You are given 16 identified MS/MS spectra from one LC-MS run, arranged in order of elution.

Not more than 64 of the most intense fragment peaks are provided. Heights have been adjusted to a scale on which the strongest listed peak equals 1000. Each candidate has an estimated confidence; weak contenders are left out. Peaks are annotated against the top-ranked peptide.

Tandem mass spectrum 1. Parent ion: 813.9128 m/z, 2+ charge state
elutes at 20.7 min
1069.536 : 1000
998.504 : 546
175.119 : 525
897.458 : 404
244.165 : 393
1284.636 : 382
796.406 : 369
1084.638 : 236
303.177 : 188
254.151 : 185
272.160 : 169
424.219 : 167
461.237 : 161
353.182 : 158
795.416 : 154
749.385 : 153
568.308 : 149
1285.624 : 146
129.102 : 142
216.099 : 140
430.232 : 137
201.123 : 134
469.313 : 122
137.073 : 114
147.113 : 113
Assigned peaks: 175.12 y1, 303.18 y2, 796.41 y6, 897.46 y7, 998.50 y8, 1069.54 y9, 1284.64 y11, 201.12 b2, 272.16 b3, 430.23 b5, 254.15 b3-H2O, 244.17 a3, 216.10 internal SQ
Hits:
- LSAASQATTNELHQR | 99%
Stretches of unproven order: L1-S2, N10-H13

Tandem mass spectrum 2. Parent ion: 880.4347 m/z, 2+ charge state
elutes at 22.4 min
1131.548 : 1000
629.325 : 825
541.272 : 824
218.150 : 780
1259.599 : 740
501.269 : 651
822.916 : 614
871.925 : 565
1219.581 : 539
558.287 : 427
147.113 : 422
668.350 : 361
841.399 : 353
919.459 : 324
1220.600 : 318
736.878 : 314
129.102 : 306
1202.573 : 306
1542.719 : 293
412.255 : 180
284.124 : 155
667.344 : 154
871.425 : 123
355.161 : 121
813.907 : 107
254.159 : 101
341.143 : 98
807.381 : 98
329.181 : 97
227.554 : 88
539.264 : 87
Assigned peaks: 147.11 y1, 218.15 y2, 501.27 y5, 558.29 y6, 629.33 y7, 841.40 y9, 736.88 y15²⁺, 822.92 y17²⁺, 541.27 b5, 919.46 b9, 1131.55 b11, 1202.57 b12, 1259.60 b13, 1542.72 b16, 807.38 b17²⁺, 129.10 y1-H2O, 329.18 y3-H2O, 813.91 y17-H2O²⁺, 871.43 p-H2O²⁺, 871.93 p-NH3²⁺, 254.16 internal PR, 284.12 internal PDA, 341.14 internal PDAG, 355.16 internal PGEA
Hits:
- DATPRPPPSPDAGPGEAK | 99%
Stretches of unproven order: A2-T3, P4-R5, P6-S9, P10-D11, P14-E16

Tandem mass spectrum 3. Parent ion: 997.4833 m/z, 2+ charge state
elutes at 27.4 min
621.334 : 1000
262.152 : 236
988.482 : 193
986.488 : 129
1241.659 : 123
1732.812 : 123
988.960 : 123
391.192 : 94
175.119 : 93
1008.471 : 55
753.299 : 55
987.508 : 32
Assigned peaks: 175.12 y1, 262.15 y2, 391.19 y3, 986.49 y8, 1241.66 y10, 621.33 y10²⁺, 753.30 b8, 1008.47 b10, 1732.81 b16, 988.48 p-H2O²⁺, 988.96 p-NH3²⁺
Hits:
- YAASSSADVRPQLQEESR | 90%
Stretches of unproven order: Y1-D8, V9-R10, P11-E15

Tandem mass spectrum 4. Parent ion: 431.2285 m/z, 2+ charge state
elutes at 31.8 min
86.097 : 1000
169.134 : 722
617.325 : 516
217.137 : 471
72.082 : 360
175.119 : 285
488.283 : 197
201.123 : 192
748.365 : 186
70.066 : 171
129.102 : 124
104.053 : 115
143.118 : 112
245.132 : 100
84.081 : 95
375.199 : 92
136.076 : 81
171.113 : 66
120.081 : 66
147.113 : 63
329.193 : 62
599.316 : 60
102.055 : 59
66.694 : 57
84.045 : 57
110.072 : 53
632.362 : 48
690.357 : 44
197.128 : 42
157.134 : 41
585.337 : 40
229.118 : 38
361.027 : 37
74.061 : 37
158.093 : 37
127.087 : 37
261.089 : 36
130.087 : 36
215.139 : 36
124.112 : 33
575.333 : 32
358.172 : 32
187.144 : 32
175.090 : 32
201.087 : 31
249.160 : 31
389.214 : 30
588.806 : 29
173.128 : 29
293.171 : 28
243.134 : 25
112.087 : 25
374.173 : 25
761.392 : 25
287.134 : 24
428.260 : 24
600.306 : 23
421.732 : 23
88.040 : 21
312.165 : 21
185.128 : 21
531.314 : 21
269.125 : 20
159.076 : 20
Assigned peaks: 175.12 y1, 375.20 y3, 488.28 y4, 617.33 y5, 748.37 y6, 245.13 b2, 374.17 b3, 158.09 y1-NH3, 287.13 y2-NH3, 358.17 y3-NH3, 599.32 y5-H2O, 217.14 a2, 157.13 internal LA-CO, 185.13 internal LA, 201.09 internal AE, 215.14 internal EL-CO, 243.13 internal EL, 261.09 internal ME, 84.05 imm. E-H2O, 86.10 imm. L/I, 102.06 imm. E, 104.05 imm. M, 112.09 imm. R-NH3
Hits:
- LMELAER | 99%
Stretches of unproven order: A5-E6

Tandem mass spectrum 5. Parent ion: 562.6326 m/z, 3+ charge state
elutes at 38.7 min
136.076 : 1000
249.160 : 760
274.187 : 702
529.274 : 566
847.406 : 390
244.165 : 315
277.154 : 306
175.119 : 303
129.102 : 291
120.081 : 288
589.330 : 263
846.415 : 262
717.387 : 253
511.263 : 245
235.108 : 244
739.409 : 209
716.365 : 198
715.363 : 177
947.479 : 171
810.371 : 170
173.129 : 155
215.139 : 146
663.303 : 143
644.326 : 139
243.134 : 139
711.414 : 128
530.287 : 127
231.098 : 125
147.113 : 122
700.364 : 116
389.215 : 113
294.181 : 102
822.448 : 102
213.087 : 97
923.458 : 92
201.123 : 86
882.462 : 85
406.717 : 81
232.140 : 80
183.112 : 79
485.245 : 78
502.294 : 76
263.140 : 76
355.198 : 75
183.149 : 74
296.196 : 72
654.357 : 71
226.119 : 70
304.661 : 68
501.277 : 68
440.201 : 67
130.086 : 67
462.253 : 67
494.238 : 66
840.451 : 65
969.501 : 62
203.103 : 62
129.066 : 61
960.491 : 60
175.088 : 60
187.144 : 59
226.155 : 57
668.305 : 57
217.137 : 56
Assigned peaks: 175.12 y1, 274.19 y2, 389.22 y3, 502.29 y4, 589.33 y5, 717.39 y6, 947.48 y8, 529.27 b5, 739.41 b7, 840.45 b8, 969.50 b9, 700.36 y6-NH3, 511.26 b5-H2O, 304.66 b6-H2O²⁺, 822.45 b8-H2O, 501.28 a5, 711.41 a7
Hits:
- RAEATPLTEQSIDVR | 99%
Stretches of unproven order: R1-T5, P6-L7

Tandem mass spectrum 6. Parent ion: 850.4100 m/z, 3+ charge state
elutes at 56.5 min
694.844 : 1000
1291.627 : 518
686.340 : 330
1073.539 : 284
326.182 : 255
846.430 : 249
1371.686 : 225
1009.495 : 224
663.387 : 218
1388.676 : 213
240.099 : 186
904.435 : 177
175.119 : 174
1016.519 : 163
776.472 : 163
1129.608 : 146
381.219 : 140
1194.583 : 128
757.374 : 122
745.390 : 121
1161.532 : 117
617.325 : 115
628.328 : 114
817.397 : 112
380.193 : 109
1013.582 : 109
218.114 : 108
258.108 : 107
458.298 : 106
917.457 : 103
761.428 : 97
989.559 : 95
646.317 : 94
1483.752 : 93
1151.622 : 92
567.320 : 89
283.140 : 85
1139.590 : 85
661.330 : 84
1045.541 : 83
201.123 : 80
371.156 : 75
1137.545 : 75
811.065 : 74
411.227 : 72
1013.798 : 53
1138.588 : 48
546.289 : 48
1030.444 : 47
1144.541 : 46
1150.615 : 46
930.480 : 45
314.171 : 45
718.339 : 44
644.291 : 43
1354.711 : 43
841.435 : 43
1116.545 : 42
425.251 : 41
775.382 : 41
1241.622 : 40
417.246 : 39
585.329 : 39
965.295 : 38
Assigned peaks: 175.12 y1, 417.25 y3, 546.29 y4, 617.33 y5, 745.39 y6, 846.43 y7, 1009.50 y8, 1137.55 y9, 1194.58 y10, 1291.63 y11, 646.32 y11²⁺, 1388.68 y12, 694.84 y12²⁺, 258.11 b2, 1161.53 b10, 1483.75 y13-H2O, 240.10 b2-H2O, 1030.44 b9-H2O, 283.14 internal PGQ, 314.17 internal AEL, 380.19 internal PPGQ
Hits:
- EQFDGKEVDLPPGQYTQAELER | 99%
Stretches of unproven order: E1-Q2, F3-L10, L20-E21

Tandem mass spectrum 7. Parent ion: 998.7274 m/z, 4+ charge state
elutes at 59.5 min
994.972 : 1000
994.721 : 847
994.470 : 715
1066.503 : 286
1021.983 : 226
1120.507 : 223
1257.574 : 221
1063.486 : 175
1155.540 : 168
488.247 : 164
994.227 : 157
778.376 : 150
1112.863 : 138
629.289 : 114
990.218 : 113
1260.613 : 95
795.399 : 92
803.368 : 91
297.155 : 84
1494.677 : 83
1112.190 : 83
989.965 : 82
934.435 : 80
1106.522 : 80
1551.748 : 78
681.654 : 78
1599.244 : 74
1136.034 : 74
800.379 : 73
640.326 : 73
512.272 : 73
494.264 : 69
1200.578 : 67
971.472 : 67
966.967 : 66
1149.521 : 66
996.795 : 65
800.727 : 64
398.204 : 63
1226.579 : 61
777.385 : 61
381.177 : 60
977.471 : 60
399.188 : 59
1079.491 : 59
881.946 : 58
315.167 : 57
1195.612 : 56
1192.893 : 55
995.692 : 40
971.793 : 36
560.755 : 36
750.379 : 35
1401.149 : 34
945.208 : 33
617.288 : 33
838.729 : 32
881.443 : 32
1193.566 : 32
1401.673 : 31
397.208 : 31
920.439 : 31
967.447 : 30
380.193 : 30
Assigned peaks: 488.25 y4, 617.29 y5, 803.37 y6, 1063.49 y8, 1120.51 y9, 560.76 y9²⁺, 1257.57 y10, 629.29 y10²⁺, 1021.98 y17²⁺, 681.65 y17³⁺, 1079.49 y18²⁺, 1136.03 y19²⁺, 838.73 y21³⁺, 1401.15 y24²⁺, 934.44 y24³⁺, 1599.24 y28²⁺, 1066.50 y28³⁺, 1112.19 y29³⁺, 1192.89 y31³⁺, 1226.58 y32³⁺, 315.17 b3, 795.40 b7, 398.20 b7²⁺, 297.16 b3-H2O, 399.19 b4-NH3, 512.27 b5-NH3, 640.33 b6-H2O, 777.39 b7-H2O, 778.38 b7-NH3, 494.26 b9-H2O²⁺, 1260.61 b12-H2O, 966.97 b18-NH3²⁺, 994.23 p-H2O⁴⁺, 994.47 p-NH3⁴⁺, 380.19 internal LEH, 397.21 internal PIAD, 994.72 p-NH3⁴⁺ M+1, 994.97 p-NH3⁴⁺ M+2
Hits:
- QSVTLEHPIADSAEDKLDARPQAFDHGPYWESPER | 90%
Stretches of unproven order: Q1-V3, L5-E6, P8-D11, S12-E14, D15-K16, A19-D25, P28-Y29, S32-R35

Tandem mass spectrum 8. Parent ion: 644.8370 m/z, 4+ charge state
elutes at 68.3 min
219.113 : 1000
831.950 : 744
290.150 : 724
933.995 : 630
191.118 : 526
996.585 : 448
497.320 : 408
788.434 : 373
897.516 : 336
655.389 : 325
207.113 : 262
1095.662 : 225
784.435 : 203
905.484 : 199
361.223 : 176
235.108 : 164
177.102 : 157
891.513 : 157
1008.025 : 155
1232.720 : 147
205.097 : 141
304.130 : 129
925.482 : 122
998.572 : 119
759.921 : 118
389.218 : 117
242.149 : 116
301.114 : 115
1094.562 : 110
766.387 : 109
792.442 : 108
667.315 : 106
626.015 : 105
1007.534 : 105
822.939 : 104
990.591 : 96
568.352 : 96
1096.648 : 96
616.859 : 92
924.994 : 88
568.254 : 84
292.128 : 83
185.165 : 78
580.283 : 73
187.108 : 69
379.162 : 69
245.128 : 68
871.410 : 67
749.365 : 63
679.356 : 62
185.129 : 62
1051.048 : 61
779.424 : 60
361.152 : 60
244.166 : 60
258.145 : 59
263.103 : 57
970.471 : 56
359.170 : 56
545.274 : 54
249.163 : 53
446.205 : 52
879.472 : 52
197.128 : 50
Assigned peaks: 244.17 y2, 497.32 y4, 249.16 y4²⁺, 568.35 y5, 655.39 y6, 784.44 y7, 897.52 y8, 996.59 y9, 1095.66 y10, 1232.72 y11, 616.86 y11²⁺, 759.92 y14²⁺, 788.43 y15²⁺, 831.95 y16²⁺, 905.48 y17²⁺, 934.00 y18²⁺, 1007.53 y19²⁺, 1051.05 y20²⁺, 1094.56 y21²⁺, 219.11 b2, 290.15 b3, 389.22 b4, 779.42 y15-H2O²⁺, 822.94 y16-H2O²⁺, 924.99 y18-H2O²⁺, 925.48 y18-NH3²⁺, 545.27 b6-H2O, 749.37 b8-H2O, 191.12 a2, 361.22 a4, 177.10 internal FG-CO, 187.11 internal VS, 205.10 internal FG, 207.11 internal SF-CO, 235.11 internal SF, 242.15 internal AAV, 258.15 internal AVS, 292.13 internal SFG, 379.16 internal SSFG
Hits:
- FAAVSSFGFSGTNAHVVLESAPRPK | 99%
Stretches of unproven order: F1-A2, T12-A14, P22-R23, P24-K25

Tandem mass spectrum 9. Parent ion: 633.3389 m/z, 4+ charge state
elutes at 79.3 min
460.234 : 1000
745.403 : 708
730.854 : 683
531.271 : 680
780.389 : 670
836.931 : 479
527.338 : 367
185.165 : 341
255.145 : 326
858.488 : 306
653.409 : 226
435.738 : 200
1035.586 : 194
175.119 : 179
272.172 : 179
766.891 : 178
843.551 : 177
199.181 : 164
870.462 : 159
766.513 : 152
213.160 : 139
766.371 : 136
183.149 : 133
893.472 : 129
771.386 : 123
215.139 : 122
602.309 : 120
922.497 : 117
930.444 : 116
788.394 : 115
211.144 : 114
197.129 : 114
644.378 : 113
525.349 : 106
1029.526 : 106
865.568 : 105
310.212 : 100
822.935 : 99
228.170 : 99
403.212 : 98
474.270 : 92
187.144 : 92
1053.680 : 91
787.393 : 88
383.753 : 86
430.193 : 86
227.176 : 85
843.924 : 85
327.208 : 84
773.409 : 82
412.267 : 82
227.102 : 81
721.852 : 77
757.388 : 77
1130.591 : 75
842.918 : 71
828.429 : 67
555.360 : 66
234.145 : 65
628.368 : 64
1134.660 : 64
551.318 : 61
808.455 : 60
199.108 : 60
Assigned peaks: 175.12 y1, 272.17 y2, 403.21 y3, 460.23 y4, 531.27 y5, 745.40 y7, 858.49 y8, 228.17 b2, 602.31 b6, 788.39 b7, 1130.59 b10, 730.85 b14²⁺, 780.39 b15²⁺, 836.93 b16²⁺, 893.47 b17²⁺, 255.15 y2-NH3, 211.14 b2-NH3, 721.85 b14-H2O²⁺, 771.39 b15-H2O²⁺, 185.17 internal VI-CO, 187.14 internal IT-CO, 197.13 internal IT-H2O, 199.18 internal II-CO, 213.16 internal VI, 215.14 internal IT, 227.18 internal II
Hits:
- VKGTTDWKDVAGSDVIIITAGMPR | 99%
Stretches of unproven order: V1-K2, G3-D6, K8-V10, A11-D14, I18-T19

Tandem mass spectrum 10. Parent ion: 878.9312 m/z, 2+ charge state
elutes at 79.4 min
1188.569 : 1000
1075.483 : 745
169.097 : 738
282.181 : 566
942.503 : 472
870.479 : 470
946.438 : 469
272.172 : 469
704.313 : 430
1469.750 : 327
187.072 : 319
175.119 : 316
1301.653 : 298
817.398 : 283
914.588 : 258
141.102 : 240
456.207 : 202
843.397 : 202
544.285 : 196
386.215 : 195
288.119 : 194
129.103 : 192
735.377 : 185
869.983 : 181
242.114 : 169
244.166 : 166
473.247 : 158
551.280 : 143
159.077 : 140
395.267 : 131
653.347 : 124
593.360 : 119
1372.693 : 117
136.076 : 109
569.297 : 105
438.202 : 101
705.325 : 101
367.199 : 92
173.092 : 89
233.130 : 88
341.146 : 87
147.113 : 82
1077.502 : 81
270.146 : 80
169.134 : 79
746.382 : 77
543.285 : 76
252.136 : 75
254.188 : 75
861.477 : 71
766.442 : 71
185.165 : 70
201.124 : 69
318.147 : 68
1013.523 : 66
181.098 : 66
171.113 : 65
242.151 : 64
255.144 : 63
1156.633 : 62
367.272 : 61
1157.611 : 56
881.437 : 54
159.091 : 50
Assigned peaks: 175.12 y1, 272.17 y2, 386.22 y3, 473.25 y4, 544.29 y5, 704.31 y6, 817.40 y7, 946.44 y8, 1075.48 y9, 1188.57 y10, 1301.65 y11, 1372.69 y12, 1469.75 y13, 735.38 y13²⁺, 187.07 b2, 288.12 b3, 456.21 b5, 569.30 b6, 255.14 y2-NH3, 438.20 b5-H2O, 551.28 b6-H2O, 159.08 a2, 141.10 internal PA-CO, 169.10 internal PA, 173.09 internal AT, 252.14 internal ATP-H2O, 270.15 internal ATP, 282.18 internal PAI, 395.27 internal PAIL, 653.35 internal PAILEE
Hits:
- DATPAILEELC(cam)ASNPR | 99%
Stretches of unproven order: D1-A2

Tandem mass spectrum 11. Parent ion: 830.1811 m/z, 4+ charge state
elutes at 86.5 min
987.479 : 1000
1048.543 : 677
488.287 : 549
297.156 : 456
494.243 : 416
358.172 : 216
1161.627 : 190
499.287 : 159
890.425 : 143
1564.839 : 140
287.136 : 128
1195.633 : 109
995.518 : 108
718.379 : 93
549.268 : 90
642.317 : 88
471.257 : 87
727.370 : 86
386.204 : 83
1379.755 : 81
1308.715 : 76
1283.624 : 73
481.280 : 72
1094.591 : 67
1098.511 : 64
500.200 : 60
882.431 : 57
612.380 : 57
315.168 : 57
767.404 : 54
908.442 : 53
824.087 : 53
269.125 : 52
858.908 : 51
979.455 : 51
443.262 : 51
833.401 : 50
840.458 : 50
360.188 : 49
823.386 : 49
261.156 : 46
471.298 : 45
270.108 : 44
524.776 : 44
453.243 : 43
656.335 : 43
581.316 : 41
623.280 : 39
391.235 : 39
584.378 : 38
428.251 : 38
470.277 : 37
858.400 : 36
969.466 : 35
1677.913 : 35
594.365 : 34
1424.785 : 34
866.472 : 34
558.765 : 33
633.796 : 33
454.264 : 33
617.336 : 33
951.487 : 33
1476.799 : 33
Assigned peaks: 391.24 y3, 488.29 y4, 617.34 y5, 718.38 y6, 833.40 y7, 890.43 y8, 987.48 y9, 494.24 y9²⁺, 1283.62 y12, 642.32 y12²⁺, 287.14 b3, 358.17 b4, 471.26 b5, 656.34 b7, 727.37 b8, 840.46 b9, 1424.79 b14, 470.28 y4-H2O, 969.47 y9-H2O, 1098.51 y10-NH3, 549.27 y10-H2O²⁺, 269.13 b3-H2O, 270.11 b3-NH3, 453.24 b5-H2O, 866.47 b17-H2O²⁺, 443.26 a5, 297.16 internal PAQ, 500.20 internal PGDTE
Hits:
- ASQALGQALTVLDRPVEGVEPAQPGDTEPPFK | 90%
Stretches of unproven order: A1-Q3, G6-Q7, T10-R14, P15-E20, P21-Q23, P30-K32

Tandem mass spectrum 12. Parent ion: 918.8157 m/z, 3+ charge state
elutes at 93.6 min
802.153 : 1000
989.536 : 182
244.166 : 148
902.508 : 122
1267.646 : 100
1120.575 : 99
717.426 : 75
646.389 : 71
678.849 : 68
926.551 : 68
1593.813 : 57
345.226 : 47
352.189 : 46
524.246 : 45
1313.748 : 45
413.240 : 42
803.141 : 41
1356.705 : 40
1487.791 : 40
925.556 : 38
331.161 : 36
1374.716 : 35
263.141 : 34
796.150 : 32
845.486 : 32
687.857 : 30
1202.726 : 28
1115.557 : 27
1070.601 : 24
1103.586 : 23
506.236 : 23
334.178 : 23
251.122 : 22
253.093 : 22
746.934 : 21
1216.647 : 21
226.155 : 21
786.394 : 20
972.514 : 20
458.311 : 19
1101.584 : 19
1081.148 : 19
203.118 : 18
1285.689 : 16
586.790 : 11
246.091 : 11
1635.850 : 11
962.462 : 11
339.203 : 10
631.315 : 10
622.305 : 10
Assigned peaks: 345.23 y3, 458.31 y4, 646.39 y6, 717.43 y7, 845.49 y8, 902.51 y9, 989.54 y10, 1120.58 y11, 1267.65 y12, 413.24 b4, 1216.65 b13, 1374.72 b15, 687.86 b15²⁺, 1487.79 b16, 972.51 y10-NH3, 1356.71 b15-H2O, 678.85 b15-H2O²⁺
Hits:
- LALDLGGVHGPADGTIFMSGQASTLGLR | 90%
Stretches of unproven order: L1-D4, L5-D13, G14-T15, S23-T24, G26-R28

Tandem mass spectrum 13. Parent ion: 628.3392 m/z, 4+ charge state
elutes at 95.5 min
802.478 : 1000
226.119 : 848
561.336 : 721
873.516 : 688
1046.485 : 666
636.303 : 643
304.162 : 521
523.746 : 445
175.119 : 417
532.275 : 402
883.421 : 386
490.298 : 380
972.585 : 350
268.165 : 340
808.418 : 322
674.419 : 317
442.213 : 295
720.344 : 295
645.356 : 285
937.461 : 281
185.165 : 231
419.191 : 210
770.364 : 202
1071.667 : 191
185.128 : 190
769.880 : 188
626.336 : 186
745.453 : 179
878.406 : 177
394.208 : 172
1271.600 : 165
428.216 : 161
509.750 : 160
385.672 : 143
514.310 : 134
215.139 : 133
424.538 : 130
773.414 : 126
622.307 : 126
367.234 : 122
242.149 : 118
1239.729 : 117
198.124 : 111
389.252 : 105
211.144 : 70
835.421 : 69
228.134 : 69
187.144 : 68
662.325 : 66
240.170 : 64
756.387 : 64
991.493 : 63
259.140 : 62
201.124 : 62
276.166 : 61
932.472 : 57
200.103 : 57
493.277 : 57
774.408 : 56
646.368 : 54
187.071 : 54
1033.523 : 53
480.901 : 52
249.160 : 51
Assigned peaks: 175.12 y1, 276.17 y2, 389.25 y3, 490.30 y4, 561.34 y5, 674.42 y6, 745.45 y7, 802.48 y8, 873.52 y9, 972.59 y10, 385.67 b7²⁺, 883.42 b8, 442.21 b8²⁺, 1046.49 b9, 523.75 b9²⁺, 1271.60 b11, 636.30 b11²⁺, 424.54 b11³⁺, 720.34 b13²⁺, 769.88 b14²⁺, 259.14 y2-NH3, 185.13 internal AL, 187.14 internal TI-CO, 198.12 internal PQ-CO, 200.10 internal AGA, 215.14 internal TI, 226.12 internal PQ, 228.13 internal GGL, 242.15 internal GAL, 268.17 internal PAV, 367.23 internal PAVV, 394.21 internal PQPA, 493.28 internal PQPAV
Hits:
- HFHSFGGLYPQPAVVAGALATITR | 99%
Stretches of unproven order: H1-G7, P10-Q11, P12-A13

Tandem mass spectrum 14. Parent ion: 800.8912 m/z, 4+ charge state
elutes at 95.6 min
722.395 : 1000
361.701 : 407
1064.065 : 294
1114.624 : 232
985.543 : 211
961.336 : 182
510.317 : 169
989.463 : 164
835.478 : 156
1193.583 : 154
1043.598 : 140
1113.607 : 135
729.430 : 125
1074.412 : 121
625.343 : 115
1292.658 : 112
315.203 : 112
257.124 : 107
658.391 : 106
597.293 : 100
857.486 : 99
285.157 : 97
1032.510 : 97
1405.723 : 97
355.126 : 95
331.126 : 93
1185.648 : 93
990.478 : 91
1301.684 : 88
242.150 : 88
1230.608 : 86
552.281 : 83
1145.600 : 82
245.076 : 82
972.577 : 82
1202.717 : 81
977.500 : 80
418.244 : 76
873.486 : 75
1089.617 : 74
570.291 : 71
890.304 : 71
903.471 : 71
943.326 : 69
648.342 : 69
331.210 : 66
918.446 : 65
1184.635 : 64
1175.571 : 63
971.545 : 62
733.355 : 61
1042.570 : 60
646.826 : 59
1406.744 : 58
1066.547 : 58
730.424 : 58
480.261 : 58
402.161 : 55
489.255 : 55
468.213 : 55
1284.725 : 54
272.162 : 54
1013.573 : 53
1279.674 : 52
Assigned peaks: 510.32 y4, 625.34 y5, 722.40 y6, 361.70 y6²⁺, 835.48 y7, 418.24 y7²⁺, 1279.67 y11, 1064.07 y20²⁺, 331.13 b4, 402.16 b5, 890.30 b9, 961.34 b10, 1074.41 b11, 943.33 b10-H2O
Hits:
- SGADADDEEALPASGVVHSLESEVLPDVVHR | 90%
Stretches of unproven order: S1-D4, D6-E9, P12-L20, E21-V24, V28-R31
Further peaks fit a co-eluting peptide: AAEGAGLYGQALQIAVDEAGQAQGAQAQAAAVAK, 4+, precursor 800.16. Ions: 570.29 b7, 658.39 y7, 729.43 y8, 733.36 b8, 857.49 y9, 985.54 y11, 1113.61 y12, 1184.64 y13, 1230.61 b13

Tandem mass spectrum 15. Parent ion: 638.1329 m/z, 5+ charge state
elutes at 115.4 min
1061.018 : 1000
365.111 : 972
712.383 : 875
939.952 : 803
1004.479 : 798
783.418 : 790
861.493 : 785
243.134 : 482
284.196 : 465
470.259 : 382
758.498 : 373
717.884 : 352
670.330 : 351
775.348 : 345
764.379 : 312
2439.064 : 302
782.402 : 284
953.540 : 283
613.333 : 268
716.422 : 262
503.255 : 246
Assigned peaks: 717.88 y11²⁺, 782.40 y12²⁺, 939.95 y15²⁺, 1004.48 y16²⁺, 1061.02 y17²⁺, 764.38 y19³⁺, 284.20 b3, 470.26 b5, 712.38 b7, 783.42 b8, 953.54 b10, 243.13 internal LE
Hits:
- VLAEGLEALGILEDAEEALKDEHQFYKR | 90%
Stretches of unproven order: V1-A3, E4-G5, L6-E7, D14-E16, A18-R28

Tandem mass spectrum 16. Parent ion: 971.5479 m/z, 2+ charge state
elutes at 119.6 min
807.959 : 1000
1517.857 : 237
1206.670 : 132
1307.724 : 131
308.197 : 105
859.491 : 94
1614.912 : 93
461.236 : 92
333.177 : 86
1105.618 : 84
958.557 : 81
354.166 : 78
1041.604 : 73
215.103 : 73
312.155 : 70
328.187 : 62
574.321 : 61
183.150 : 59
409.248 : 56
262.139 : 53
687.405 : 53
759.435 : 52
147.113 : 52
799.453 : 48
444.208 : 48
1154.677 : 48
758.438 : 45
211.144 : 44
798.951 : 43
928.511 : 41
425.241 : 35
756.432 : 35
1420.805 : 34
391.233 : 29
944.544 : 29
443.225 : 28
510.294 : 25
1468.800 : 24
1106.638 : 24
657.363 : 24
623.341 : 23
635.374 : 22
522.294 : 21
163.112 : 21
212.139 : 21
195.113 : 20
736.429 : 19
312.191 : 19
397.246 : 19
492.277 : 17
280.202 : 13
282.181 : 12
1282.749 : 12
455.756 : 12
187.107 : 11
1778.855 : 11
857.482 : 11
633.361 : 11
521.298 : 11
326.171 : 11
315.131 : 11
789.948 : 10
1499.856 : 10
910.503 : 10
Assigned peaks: 147.11 y1, 262.14 y2, 333.18 y3, 461.24 y4, 574.32 y5, 687.41 y6, 758.44 y7, 859.49 y8, 958.56 y9, 1105.62 y10, 1206.67 y11, 1307.72 y12, 1420.81 y13, 1517.86 y14, 759.44 y14²⁺, 1614.91 y15, 807.96 y15²⁺, 215.10 b2, 328.19 b3, 425.24 b4, 522.29 b5, 635.37 b6, 736.43 b7, 443.23 y4-H2O, 444.21 y4-NH3, 1499.86 y14-H2O, 798.95 y15-H2O²⁺, 799.45 y15-NH3²⁺, 187.11 a2, 397.25 a4, 183.15 internal LP-CO, 195.11 internal PP, 211.14 internal LP, 308.20 internal LPP, 312.19 internal PLT, 315.13 internal QAD, 326.17 internal DLP, 409.25 internal PPLT, 510.29 internal PPLTT, 657.36 internal PPLTTF
Hits:
- VDLPPLTTFVTALIQADK | 99%
Stretches of unproven order: V1-D2

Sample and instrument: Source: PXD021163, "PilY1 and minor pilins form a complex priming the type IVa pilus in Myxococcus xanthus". Species: Myxococcus xanthus DK 1622. Experimental condition: strain: DK1622 derivative. Cleavage enzyme: trypsin. Data acquired on Q Exactive.